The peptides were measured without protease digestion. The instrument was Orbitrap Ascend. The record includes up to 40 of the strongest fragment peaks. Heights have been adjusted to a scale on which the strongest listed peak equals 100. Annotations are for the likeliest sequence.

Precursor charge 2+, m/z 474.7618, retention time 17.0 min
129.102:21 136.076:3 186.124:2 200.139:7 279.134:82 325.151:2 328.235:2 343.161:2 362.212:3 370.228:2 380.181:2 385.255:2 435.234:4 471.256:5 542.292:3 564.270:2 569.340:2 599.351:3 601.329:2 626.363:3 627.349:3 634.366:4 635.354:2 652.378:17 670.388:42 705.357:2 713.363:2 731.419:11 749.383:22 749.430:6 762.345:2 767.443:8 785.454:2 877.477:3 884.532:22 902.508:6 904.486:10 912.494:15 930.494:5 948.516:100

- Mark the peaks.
  948.516 = precursor, 279.134 = y_2, 670.388 = b_7, 749.383 = y_7, 652.378 = b_7-H2O, 767.443 = b_8, 200.139 = b_2, 749.430 = b_8-H2O, 877.477 = y_8, 136.076 = immonium Y, 569.340 = b_6, 343.161 = internal GPST, 380.181 = y_3, 328.235 = b_3, 186.124 = internal KG, 385.255 = b_4, 564.270 = y_5

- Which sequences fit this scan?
  AKKGPSTPY
Estimated probability: 99%
Also possible: none

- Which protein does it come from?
  SWI/SNF complex subunit SMARCC2 (SMARCC2, Q8TAQ2), residues 316 to 324.

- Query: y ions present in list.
  y2, y3, y5, y7 and y8.

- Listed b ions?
  b2, b3, b4, b6, b7 and b8.